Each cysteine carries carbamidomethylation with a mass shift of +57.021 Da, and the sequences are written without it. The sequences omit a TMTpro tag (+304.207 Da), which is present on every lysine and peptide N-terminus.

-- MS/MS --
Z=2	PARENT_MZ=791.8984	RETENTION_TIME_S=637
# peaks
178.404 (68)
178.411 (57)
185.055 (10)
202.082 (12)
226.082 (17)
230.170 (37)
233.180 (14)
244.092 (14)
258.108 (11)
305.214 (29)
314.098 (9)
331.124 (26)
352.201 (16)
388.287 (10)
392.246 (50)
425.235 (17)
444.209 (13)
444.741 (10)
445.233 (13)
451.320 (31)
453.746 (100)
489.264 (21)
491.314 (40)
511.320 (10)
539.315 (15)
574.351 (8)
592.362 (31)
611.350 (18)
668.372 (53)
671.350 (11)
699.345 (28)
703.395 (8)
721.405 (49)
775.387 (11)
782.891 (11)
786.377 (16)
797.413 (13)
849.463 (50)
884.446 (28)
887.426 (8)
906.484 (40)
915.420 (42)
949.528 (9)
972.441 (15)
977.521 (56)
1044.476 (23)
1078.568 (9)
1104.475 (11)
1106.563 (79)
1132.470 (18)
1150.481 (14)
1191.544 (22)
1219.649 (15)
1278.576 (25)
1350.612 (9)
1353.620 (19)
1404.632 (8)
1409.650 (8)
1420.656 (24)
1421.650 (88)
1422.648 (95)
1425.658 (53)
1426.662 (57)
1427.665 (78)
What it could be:
1. SFCSEGCK 99%
PTMs: only the fixed ones | Chemical formula: C54[13C]14H109N13[15N]4O21S2 | Calculated monoisotopic mass: 1581.7776 Da | Mass error: +2.9 ppm | Backbone bonds with an ion: 7 of 7 | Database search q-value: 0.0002 | Protein: Zinc finger MYM-type protein 4 (ZMYM4, Q5VZL5) | Location: 750-757 | Order not fixed by the main ion series: none
Peak labels:
  668.372 y3+
  392.246 b1+
  915.420 b5+
  451.320 y1+
  305.214 cleaved tag
  884.446 y5+
  699.345 b3+
  1044.476 y6+
  1191.544 y7+
  611.350 y2+
  1132.470 b7+
  786.377 b4+
  539.315 b2+
  972.441 b6+
  797.413 y4+
  782.891 precursor-H2O++
  671.350 a3+
  1104.475 a7+
  511.320 a2+
  887.426 a5+

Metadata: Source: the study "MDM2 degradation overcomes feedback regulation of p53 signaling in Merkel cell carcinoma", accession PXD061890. Organism: Homo sapiens. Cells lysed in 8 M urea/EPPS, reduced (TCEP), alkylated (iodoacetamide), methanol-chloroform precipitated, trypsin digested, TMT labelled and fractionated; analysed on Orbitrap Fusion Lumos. Proteins were proteolysed with trypsin. Which instrument and fragmentation? Orbitrap Fusion Lumos and HCD.